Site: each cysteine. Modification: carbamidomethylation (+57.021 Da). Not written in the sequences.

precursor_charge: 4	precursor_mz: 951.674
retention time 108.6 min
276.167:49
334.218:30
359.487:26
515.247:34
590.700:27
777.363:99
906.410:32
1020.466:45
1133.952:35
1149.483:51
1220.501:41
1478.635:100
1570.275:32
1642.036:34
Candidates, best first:
1. GETQVTDQLTGYGQWEYQIQGNSAENENNSWTR (weak)
Measured neutral mass: 3802.667 Da
Annotated peaks: y2 at 276.167; b5 at 515.247; y6 at 777.363; y7 at 906.410; y8 at 1020.466; y9 at 1149.483; y13 at 1478.635

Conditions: The study covers Escherichia coli and Bacillus subtilis subsp. subtilis 6051-HGW. Sample conditions: strain: K12; material: cells; medium: M9 minimal medium with glucose; treatment: glucose-2-13C labeling; dose: 0% 13C2 glucose (natural abundance). Protease used: trypsin. Peptides were fragmented with HCD and the spectra were recorded on Q Exactive Plus.